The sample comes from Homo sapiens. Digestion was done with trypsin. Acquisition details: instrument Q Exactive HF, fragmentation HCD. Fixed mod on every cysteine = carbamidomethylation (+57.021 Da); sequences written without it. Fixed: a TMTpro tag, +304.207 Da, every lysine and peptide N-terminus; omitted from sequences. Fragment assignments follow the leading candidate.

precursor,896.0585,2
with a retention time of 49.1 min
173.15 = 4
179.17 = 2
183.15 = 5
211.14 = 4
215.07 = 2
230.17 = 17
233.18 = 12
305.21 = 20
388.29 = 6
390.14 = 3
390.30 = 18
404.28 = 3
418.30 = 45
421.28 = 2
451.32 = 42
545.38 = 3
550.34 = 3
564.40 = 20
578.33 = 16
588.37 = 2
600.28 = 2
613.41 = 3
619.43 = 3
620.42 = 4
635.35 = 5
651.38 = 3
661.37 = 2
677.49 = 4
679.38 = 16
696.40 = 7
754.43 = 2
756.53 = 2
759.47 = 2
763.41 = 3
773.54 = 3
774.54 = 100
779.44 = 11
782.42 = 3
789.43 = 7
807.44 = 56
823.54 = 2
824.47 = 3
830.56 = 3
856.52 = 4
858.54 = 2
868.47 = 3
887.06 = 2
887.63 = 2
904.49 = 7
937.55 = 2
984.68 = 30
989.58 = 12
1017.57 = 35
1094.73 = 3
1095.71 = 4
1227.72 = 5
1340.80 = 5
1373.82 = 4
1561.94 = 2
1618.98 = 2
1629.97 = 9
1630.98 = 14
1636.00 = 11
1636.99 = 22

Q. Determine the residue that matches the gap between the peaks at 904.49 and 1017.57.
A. It works out to 113.08, which fits leucine or isoleucine (L/I) (residue mass 113.08).

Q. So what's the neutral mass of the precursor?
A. Multiplying (m/z − 1.00728) by 2 gives a neutral mass of 1790.102 Da.

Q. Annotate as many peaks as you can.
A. 451.32: y1 +K; 564.40: y2 +L; 677.49: y3 +L; 774.54: y4 +P; 887.63: y5 +I; 984.68: y6 +P; 1373.82: y9 +CTQ; 418.30: b1 +I; 578.33: b2 +C; 679.38: b3 +T; 807.44: b4 +Q; 904.49: b5 +P; 1017.57: b6 +I; 1227.72: b8 +PL; 1340.80: b9 +L; 756.53: y4-H2O; 1095.71: y7-NH3; 661.37: b3-H2O; 789.43: b4-H2O; 390.30: a1; 550.34: a2; 651.38: a3; 779.44: a4; 989.58: a6; 887.06: precursor-H2O(2+); 183.15: internal PI-CO; 211.14: internal PI; 390.14: internal CTQ; 421.28: internal PIPL; 305.21: cleaved tag

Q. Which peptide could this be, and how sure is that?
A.
  ICTQPIPLLK (prob. 99%)